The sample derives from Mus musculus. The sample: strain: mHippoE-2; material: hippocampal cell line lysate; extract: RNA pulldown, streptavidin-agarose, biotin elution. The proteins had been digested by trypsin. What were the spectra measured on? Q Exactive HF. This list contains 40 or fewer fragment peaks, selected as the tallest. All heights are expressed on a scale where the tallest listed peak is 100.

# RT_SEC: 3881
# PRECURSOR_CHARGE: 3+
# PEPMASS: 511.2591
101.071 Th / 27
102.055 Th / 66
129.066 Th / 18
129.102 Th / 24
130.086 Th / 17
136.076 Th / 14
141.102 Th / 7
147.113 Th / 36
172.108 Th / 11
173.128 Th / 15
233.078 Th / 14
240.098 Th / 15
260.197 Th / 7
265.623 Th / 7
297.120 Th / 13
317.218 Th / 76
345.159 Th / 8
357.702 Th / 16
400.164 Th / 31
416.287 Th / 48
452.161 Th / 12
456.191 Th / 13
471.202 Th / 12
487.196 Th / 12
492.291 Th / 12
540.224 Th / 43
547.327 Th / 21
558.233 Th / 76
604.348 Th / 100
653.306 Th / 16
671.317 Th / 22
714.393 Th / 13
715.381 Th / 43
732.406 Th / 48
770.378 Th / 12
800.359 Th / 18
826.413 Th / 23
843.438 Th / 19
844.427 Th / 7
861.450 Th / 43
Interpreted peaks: y1 +K 147.113 | y2 +L 260.197 | y3 +G 317.218 | y4 +V 416.287 | y5 +M 547.327 | y6 +G 604.348 | y7 +Q 732.406 | y8 +E 861.450 | b5 471.202 | b6 +S 558.233 | b7 +L 671.317 | b8 +E 800.359 | y1-H2O 129.102 | y1-NH3 130.086 | y7-NH3 715.381 | y8-H2O 843.438 | y8-NH3 844.427 | b6-H2O 540.224 | b7-H2O 653.306 | a2 141.102 | int. GMVG 345.159 | int. PGMN 400.164 | int. PGMNS 487.196 | Q immonium 101.071 | E immonium 102.055
Best hit: APGMNSLEQGMVGLK - 0.98
PTMs: none
Chemical formula: C64H110N18O21S2
Theoretical neutral mass: 1530.7534 Da
Error: +1.3 ppm
Backbone bonds with an ion: 10 of 14
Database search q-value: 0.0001
Species: Mus musculus
Measured neutral mass: 1530.755 Da